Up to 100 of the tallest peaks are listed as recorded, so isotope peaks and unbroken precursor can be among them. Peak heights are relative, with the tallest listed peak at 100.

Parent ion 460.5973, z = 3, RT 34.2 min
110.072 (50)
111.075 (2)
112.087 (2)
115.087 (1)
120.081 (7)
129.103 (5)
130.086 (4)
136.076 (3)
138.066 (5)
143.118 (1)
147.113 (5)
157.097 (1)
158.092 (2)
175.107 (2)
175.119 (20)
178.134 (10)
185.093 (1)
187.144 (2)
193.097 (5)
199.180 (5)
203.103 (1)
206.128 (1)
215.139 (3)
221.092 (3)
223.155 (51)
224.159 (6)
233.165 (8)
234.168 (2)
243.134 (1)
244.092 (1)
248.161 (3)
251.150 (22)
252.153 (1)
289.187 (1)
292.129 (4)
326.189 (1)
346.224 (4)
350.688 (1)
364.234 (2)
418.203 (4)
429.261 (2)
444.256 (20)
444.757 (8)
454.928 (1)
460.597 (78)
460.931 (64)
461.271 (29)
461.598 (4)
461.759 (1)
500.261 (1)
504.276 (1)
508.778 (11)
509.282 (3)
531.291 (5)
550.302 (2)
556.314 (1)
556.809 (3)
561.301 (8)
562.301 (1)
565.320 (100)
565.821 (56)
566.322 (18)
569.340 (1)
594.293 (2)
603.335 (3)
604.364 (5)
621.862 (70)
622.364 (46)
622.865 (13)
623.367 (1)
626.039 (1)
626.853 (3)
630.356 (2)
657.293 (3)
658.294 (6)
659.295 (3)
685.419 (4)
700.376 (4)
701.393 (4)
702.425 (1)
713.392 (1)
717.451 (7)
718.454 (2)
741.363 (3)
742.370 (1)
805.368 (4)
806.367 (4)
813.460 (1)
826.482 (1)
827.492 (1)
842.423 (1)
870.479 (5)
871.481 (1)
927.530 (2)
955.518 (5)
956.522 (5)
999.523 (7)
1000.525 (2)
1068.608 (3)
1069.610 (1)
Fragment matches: 175.12 y_1 +R, 504.28 y_4 +SLE, 561.30 y_5 +G, 444.26 y_8++ +GLR, 508.78 y_9++ +E, 565.32 y_10++ +I, 621.86 y_11++ +I, 251.15 b_2 +HI, 364.23 b_3 +I, 550.30 b_5 +EG, 603.34 b_11++, 158.09 y_1-NH3, 700.38 y_6-NH3, 350.69 y_6-NH3++, 813.46 y_7-NH3, 870.48 y_8-NH3, 999.52 y_9-NH3, 500.26 y_9-NH3++, 556.31 y_10-H2O++, 556.81 y_10-NH3++, 346.22 b_3-H2O, 223.16 a_2, 460.60 precursor+++, 215.14 internal IE-CO, 243.13 internal IE, 110.07 immonium H, 112.09 immonium R-NH3, 111.08 immonium H isotope, 224.16 a_2 isotope, 252.15 b_2 isotope, 444.76 y_8++ isotope, 460.93 precursor+++ isotope, 509.28 y_9++ isotope, 562.30 y_5 isotope, 565.82 y_10++ isotope, 566.32 y_10++ 2nd isotope, 622.36 y_11++ isotope, 622.87 y_11++ 2nd isotope, 623.37 y_11++ 3rd isotope, 871.48 y_8-NH3 isotope, 1000.53 y_9-NH3 isotope
Peptide: HIIEGLRGSLER (high)
PTMs: none | Calculated monoisotopic mass: 1378.7681 Da | Precursor mass error: +1.4 ppm | Cleavages seen: 8 of 11 | From protein: Voltage-gated potassium channel subunit beta-3 (KCNAB3, O43448)

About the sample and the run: The sample originates from Homo sapiens. Enzyme used for proteolysis: trypsin. The fragmentation method was HCD.